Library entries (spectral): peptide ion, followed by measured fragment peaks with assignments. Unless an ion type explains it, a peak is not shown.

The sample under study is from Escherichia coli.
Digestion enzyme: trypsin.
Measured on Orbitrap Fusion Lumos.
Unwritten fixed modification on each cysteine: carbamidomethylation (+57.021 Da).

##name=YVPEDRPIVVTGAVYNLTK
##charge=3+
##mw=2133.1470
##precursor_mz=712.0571
# mass/charge	int	Annotation
129.1023	5	y1-H2O
136.0757	62	Y immonium
147.1128	6	y1
159.0763	4	internal TG
201.1234	4	internal VT
227.1025	3	internal PE
228.1343	5	internal NL
230.1134	8	internal TGA
230.1497	4	y2-H2O
235.1439	100	a2
248.1602	14	y2
263.1389	18	b2
278.1131	5	internal YN
329.1814	6	internal NLT
361.2442	9	y3
377.1817	3	internal VYN
475.2874	12	y4
498.2310	7	internal PEDR
638.3509	26	y5
708.3674	14	internal PEDRPI
737.4194	10	y6
765.9551	5	y14^2+
766.4546	5	y14^2+ isotope
823.4656	11	y15^2+
865.4779	26	y8
887.9889	6	y16^2+
927.5089	6	y17-H2O^2+
928.0069	11	y17-NH3^2+
936.5146	94	y17^2+
966.5251	26	y9
1065.5936	8	y10
1397.7379	6	b13
END
Certainty: 99%

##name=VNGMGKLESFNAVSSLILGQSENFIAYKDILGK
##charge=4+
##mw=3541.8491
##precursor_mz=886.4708
# mass/charge	int	Annotation
120.0807	32	F immonium
129.1021	36	y1-H2O
136.0756	32	Y immonium
186.0870	20	internal NA
186.1235	23	a2
201.1230	27	internal SL
204.1340	64	y2
214.1184	35	b2
244.0925	21	internal EN
270.1447	31	internal SSL-H2O
271.1396	34	b3
288.1549	37	internal SSL
317.2180	44	y3
330.1656	28	internal LES
401.2400	35	internal SSLI
430.3019	23	y4
589.2886	26	b11^2+
616.2941	19	b12-NH3^2+
616.7950	21	b12-NH3^2+ isotope
624.8073	60	b12^2+
673.4247	29	y6
749.4012	22	y13^2+
749.9020	26	y13^2+ isotope
804.9163	21	y14-NH3^2+
829.4236	26	b8
836.4881	52	y7
841.9410	100	y15^2+
898.4855	49	y16^2+
907.5248	87	y8
955.0265	24	y17^2+
1020.6119	53	y9
1248.5994	22	b12
1249.6091	24	b12 isotope
1281.7191	27	y11
1497.7915	25	y13
1498.7897	29	y13 isotope
END
Certainty: 99%